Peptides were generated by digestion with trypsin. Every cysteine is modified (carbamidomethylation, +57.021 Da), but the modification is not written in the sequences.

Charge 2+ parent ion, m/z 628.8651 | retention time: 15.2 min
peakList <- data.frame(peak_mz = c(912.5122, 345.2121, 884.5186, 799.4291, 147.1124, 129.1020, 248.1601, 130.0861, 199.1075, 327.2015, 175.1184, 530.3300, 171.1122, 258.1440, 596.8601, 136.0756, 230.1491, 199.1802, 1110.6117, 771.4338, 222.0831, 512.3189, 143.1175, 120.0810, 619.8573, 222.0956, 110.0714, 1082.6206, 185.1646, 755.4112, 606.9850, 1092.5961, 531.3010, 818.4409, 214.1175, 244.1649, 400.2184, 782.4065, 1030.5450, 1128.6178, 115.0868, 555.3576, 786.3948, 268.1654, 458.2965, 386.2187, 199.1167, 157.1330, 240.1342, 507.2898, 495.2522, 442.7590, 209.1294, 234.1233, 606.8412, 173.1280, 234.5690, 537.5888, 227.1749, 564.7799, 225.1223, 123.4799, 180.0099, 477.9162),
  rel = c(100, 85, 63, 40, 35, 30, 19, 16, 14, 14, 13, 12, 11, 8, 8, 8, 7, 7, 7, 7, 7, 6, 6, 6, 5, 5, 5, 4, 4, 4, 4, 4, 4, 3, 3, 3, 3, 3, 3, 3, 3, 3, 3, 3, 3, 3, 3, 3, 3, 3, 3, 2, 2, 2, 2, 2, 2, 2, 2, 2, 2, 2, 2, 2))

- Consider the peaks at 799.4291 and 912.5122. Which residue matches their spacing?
  The peaks are 113.0831 apart, matching leucine or isoleucine (L/I) with residue mass 113.0841.

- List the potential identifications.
  LIERN[Deamidated]TAIPTK (90%)

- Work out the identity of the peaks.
  129.1020 [y1-H2O]; 130.0861 [y1-NH3]; 147.1124 [y1]; 171.1122 [internal-PT-CO]; 199.1075 [internal-PT]; 199.1802 [a2]; 227.1749 [b2]; 230.1491 [y2-H2O]; 248.1601 [y2]; 327.2015 [y3-H2O]; 345.2121 [y3]; 400.2184 [b7++]; 458.2965 [y4]; 512.3189 [b4]; 619.8573 [p-H2O++]; 771.4338 [a7]; 782.4065 [b7-NH3]; 799.4291 [b7]; 884.5186 [a8]; 912.5122 [b8]; 1030.5450 [y9]; 1082.6206 [a10]; 1092.5961 [b10-H2O]; 1110.6117 [b10]